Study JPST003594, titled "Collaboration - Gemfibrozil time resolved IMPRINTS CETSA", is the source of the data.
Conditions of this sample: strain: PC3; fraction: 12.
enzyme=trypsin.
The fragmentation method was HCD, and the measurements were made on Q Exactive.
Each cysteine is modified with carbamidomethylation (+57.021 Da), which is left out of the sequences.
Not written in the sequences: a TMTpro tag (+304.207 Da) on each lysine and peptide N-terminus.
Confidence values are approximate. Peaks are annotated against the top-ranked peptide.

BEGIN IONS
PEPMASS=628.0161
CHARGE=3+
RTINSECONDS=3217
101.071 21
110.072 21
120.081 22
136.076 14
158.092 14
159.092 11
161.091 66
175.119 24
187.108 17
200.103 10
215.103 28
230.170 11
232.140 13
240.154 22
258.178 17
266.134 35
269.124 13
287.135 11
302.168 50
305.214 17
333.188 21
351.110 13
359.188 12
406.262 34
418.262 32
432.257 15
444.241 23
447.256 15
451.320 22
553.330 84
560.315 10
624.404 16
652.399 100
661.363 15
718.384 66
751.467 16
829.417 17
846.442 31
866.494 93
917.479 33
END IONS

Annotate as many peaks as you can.
101.071: Imm-Q, 120.081: Imm-F, 158.092: y1-NH3, 175.119: y1, 187.108: internal VD-CO, 200.103: internal AQ, 215.103: internal VD, 232.140: y2, 269.124: internal QGT-H2O, 287.135: internal QGT, 305.214: cleaved tag, 333.188: y3, 406.262: b1, 432.257: y4, 553.330: b2, 560.315: y5, 624.404: a3, 652.399: b3, 661.363: y6, 718.384: y7, 751.467: b4, 829.417: y8-NH3, 846.442: y8, 866.494: b5, 917.479: y9

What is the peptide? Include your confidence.
1. TFVVDVAQGTQVTGR - 99%

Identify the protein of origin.
Proliferation-associated protein 2G4 (PA2G4, Q9UQ80), residues 124 to 138.